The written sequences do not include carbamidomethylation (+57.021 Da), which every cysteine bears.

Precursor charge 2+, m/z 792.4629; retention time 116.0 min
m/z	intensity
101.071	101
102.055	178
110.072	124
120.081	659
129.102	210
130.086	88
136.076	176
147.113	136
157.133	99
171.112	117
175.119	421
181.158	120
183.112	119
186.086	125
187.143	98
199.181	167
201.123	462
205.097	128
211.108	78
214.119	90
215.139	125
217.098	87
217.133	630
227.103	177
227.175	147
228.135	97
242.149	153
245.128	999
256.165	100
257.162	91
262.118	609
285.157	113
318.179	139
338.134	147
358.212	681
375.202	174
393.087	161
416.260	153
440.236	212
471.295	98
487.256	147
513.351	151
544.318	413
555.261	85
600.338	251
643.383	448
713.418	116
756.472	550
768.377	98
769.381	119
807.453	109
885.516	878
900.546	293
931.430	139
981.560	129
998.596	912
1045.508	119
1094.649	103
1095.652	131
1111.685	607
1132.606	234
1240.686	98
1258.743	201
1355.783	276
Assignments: 175.12 -> y1+ +R | 416.26 -> y3+ +QL | 544.32 -> y4+ +Q | 643.38 -> y5+ +V | 756.47 -> y6+ +L | 885.52 -> y7+ +E | 998.60 -> y8+ +L | 1111.69 -> y9+ +L | 1258.74 -> y10+ +F | 1355.78 -> y11+ +P | 981.56 -> y8-NH3+ | 1094.65 -> y9-NH3+ | 211.11 -> b2-H2O+ | 102.06 -> a1+ | 201.12 -> a2+ | 199.18 -> int LL-CO | 217.13 -> int PF-CO | 227.18 -> int LL | 228.14 -> int VQ | 242.15 -> int QL | 245.13 -> int PF | 358.21 -> int PFL | 471.30 -> int PFLL | 600.34 -> int PFLLE | 713.42 -> int PFLLEL | 101.07 -> imm(Q) | 120.08 -> imm(F) | 1095.65 -> y9-NH3+ iso1
Peptide matches: {"EVPFLLELVQQLR": 0.99}
Mods: none
Precursor mass error: +1.9 ppm
Backbone bonds with an ion: 10 of 12
From protein: Endonuclease V (ENDOV, Q8N8Q3)
Taxon: Homo sapiens
Stretches of unproven order: E1-V2, Q11-L12

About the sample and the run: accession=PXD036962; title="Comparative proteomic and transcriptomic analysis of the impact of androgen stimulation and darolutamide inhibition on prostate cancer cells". Sample species: Homo sapiens. Sample conditions: strain: VCaP; material: prostate cancer cell line. Digestion was done with trypsin. Instrument: Q Exactive Plus (fragmentation by HCD).